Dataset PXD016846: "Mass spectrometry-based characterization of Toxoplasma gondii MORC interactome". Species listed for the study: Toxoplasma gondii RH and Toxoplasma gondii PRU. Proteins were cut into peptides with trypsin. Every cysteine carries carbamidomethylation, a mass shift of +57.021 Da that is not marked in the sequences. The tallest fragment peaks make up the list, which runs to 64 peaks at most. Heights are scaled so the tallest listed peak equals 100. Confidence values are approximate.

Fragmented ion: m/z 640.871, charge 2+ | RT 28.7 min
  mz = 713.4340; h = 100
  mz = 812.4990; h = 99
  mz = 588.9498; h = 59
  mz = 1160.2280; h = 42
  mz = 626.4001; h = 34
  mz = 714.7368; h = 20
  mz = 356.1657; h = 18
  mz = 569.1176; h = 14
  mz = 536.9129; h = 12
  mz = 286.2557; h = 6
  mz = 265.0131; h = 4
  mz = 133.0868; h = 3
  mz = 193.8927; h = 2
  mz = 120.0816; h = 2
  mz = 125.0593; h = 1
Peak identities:
ion	m/z
b3	356.1657
y6	626.4001
y7	713.4340
y8	812.4990
Call: [Gln->pyro-Glu]-QMLLVSPLLAGR 90%
Explained intensity: 60%
Order not fixed by the main ion series: Q1-L3, P7-R12